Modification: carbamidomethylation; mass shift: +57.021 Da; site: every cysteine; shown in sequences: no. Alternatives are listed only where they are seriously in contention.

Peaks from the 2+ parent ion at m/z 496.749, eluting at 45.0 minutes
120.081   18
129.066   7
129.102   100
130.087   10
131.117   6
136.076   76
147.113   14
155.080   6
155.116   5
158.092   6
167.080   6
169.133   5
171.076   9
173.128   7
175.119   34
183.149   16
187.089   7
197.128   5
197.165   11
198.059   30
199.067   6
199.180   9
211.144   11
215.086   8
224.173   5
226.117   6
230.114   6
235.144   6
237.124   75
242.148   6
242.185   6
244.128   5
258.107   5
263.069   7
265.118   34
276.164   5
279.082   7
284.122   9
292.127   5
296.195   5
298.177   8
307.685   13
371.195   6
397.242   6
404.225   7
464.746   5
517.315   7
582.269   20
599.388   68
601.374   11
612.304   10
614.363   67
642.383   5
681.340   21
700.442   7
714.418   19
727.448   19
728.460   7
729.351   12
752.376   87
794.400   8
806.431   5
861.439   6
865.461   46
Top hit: MM(ox)DPLITR
Reliability: 0.60
Alternative assignments: M(ox)MDPLITR (confidence 0.30)
Precursor neutral mass: 991.483 Da
Peaks accounted for for the first candidate:
* 158.092 = y1-NH3
* 175.119 = y1
* 215.086 = b2-CH4SO
* 276.164 = y2
* 279.082 = b2
* 464.746 = parent-CH4SO(2+)
* 599.388 = y5
* 714.418 = y6
* 861.439 = y7

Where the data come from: The sample material stems from Sporothrix sp. The protein sample was treated with trypsin for digestion. Instrument = Orbitrap Exploris 480; fragmentation = HCD.